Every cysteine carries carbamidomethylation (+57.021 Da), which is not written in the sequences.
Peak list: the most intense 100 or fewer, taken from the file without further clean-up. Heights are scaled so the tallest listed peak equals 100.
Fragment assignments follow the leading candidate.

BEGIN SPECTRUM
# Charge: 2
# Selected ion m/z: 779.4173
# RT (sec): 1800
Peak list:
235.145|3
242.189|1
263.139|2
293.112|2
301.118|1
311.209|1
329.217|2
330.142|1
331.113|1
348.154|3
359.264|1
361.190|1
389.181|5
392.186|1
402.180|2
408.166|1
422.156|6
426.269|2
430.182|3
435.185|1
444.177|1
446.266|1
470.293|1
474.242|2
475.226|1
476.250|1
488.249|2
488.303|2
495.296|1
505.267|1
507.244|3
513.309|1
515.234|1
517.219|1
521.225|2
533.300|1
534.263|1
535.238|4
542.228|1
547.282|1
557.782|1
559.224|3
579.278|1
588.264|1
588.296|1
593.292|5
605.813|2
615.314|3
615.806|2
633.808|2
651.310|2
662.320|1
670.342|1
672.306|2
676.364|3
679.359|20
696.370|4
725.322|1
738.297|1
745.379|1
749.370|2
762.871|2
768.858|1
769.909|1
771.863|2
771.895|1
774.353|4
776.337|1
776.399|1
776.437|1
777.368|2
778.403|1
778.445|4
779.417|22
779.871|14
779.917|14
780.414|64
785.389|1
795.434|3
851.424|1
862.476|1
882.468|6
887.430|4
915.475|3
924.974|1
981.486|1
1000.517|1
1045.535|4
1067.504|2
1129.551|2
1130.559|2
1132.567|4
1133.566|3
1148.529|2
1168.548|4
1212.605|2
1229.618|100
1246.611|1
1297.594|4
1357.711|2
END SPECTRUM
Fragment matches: 446.266 = y4; 533.300 = y5 +S; 696.370 = y6 +Y; 795.434 = y7 +V; 882.468 = y8 +S; 1045.535 = y9 +Y; 1132.567 = y10 +S; 1229.618 = y11 +P; 615.314 = y11++; 1357.711 = y12 +K; 679.359 = y12++; 329.217 = b3 +SLK; 426.269 = b4 +P; 513.309 = b5 +S; 676.364 = b6 +Y; 862.476 = b8 +SV; 557.782 = y10-H2O++; 1212.605 = y11-NH3; 670.342 = y12-H2O++; 311.209 = b3-H2O; 495.296 = b5-H2O; 745.379 = b7-H2O; 779.417 = p++; 235.145 = internal VY-CO; 263.139 = internal VY; 330.142 = internal PSY-H2O; 348.154 = internal PSY; 435.185 = internal PSYS; 476.250 = internal KPSY; 779.917 = p++ isotope; 1133.566 = y10 isotope
Sequence: SLKPSYSVYSSALR - 99%
Mods: none
Molecular formula: C70H112N18O22
Intensity explained: 51%
Backbone bonds with an ion: 9 of 13
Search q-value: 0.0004
Precursor neutral mass: 1556.820 Da

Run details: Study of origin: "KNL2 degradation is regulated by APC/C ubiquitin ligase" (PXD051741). Taxon: Arabidopsis thaliana. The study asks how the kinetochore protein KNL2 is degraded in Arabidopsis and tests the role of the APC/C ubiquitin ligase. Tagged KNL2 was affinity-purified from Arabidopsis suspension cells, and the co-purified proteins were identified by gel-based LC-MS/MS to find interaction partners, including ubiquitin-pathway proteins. The sample: extract: IgG bead affinity purification, in-gel tryptic digest. Digestion enzyme: trypsin. The measurements were made on maXis.